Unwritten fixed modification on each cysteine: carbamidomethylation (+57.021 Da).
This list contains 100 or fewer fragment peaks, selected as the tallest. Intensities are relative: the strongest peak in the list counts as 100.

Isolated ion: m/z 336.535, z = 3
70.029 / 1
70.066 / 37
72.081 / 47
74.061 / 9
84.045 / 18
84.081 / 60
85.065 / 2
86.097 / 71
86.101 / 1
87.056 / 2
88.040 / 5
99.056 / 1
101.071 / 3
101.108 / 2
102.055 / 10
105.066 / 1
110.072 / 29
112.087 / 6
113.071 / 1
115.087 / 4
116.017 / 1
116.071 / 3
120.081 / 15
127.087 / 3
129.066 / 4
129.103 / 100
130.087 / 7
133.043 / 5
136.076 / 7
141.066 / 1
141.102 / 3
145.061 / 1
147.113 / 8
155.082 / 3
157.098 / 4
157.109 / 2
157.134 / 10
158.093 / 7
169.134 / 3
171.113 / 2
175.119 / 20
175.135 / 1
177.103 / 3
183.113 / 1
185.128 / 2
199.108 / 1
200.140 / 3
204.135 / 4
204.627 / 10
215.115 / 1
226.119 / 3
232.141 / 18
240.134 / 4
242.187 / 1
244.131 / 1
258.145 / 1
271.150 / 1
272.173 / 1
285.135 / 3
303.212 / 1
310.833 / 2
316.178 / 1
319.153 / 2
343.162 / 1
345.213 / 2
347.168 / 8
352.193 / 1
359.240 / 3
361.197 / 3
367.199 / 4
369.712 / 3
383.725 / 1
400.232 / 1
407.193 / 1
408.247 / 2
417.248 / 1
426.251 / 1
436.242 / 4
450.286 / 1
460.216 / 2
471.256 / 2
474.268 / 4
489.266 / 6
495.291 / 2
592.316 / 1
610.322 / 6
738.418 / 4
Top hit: GVIKDKYGK
Assignment confidence: 0.99
Runners-up: none close
Modified residues: none
Formula: C46H78N12O13
Theoretical neutral mass: 1006.5811 Da
Share of listed intensity explained: 55%
Backbone bonds with an ion: 7 of 8
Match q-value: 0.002
From protein: Gamma-enolase (ENO2, P09104)
Protein positions: 194-202
Neutral mass: 1006.583 Da
Order taken from the database: G1-V2
Peaks accounted for:
72.081 Imm-V
74.061 y1^2
84.081 Imm-K-NH3
86.097 Imm-L/I
88.040 Imm-D
101.108 Imm-K
129.103 a2
130.087 y1-NH3
136.076 Imm-Y
147.113 y1
157.098 b2
204.135 y2
242.187 a3
244.131 internal-KD
361.197 y6-NH3^2
367.199 y3
369.712 y6^2
407.193 internal-DKY
417.248 y7-H2O^2
426.251 y7^2
495.291 y4
592.316 y5-H2O
610.322 y5
738.418 y6

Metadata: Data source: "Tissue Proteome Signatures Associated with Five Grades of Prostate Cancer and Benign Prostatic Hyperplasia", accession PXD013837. Sample from Homo sapiens. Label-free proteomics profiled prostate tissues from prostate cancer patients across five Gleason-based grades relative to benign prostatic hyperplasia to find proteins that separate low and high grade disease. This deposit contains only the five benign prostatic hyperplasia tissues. Experimental condition: material: prostate tissue; clinical group: benign prostatic hyperplasia. Protease for the digest: trypsin. Fragment spectra were generated by HCD and measured on Q Exactive.